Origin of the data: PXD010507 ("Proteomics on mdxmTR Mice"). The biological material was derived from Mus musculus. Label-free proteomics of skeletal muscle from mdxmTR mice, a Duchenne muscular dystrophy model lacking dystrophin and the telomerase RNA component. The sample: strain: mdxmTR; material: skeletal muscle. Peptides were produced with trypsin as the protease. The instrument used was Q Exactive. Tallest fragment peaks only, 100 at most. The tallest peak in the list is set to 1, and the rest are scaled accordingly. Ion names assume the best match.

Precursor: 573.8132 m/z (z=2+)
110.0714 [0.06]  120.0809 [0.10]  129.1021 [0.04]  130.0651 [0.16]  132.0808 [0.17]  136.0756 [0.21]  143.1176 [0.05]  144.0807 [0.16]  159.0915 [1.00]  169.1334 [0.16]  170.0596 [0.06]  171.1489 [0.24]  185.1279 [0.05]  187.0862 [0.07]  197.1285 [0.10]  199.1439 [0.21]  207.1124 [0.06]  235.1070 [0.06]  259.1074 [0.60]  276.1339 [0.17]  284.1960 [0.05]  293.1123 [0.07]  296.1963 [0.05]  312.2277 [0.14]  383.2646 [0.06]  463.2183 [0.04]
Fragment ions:
- imm(Y), 136.0756
- imm(W), 159.0915
- int. PV-28, 169.1334
- a2, 171.1489
- int. LA, 185.1279
- int. PV, 197.1285
- b2, 199.1439
- int. AY-28, 207.1124
- int. AY, 235.1070
- y2, 276.1339
- int. VLA, 284.1960
- int. YE, 293.1123
- b3, 312.2277
- b4, 383.2646
Possible identities:
1. VVLAYEPVWA (70%)